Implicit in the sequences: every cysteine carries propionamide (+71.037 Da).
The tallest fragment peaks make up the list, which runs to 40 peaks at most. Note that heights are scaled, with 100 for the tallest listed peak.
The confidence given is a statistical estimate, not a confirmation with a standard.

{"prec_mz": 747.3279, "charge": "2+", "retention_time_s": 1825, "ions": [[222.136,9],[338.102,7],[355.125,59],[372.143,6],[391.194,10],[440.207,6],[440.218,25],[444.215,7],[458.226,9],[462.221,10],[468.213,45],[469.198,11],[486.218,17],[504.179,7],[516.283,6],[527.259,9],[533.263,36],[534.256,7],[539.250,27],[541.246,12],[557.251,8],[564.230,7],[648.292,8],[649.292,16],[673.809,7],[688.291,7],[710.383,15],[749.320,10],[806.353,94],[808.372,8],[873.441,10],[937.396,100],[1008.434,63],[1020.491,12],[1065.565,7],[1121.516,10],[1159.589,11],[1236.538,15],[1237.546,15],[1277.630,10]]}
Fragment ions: y4 at 462.22; y5 at 533.26; y6 at 648.29; y7 at 749.32; y8 at 806.35; y9 at 937.40; y9²⁺ at 469.20; y10 at 1008.43; y11 at 1121.52; y12 at 1236.54; b4 at 486.22; b5 at 557.25; b6 at 688.29; y4-H2O at 444.22; y13-H2O²⁺ at 673.81; b3-H2O at 355.13; b4-H2O at 468.21; b5-H2O at 539.25; a4 at 458.23; y12+i at 1237.55
What it could be:
1) EQDLAMGTDAEGEK (0.99)
Precursor mass error: +4.1 ppm
Matched intensity: 74%
Bonds covered: 9 of 13
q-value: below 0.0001
Protein: Syntaxin-binding protein 1 (STXBP1, P61764)
Position in protein: 369-382
Cleavage: one end was not made by the enzyme

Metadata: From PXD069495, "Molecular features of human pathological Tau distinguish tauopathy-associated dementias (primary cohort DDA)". In terms of species, the sample is from Homo sapiens. Digestion enzyme: trypsin. The mass spectrometer used for acquisition was timsTOF Pro.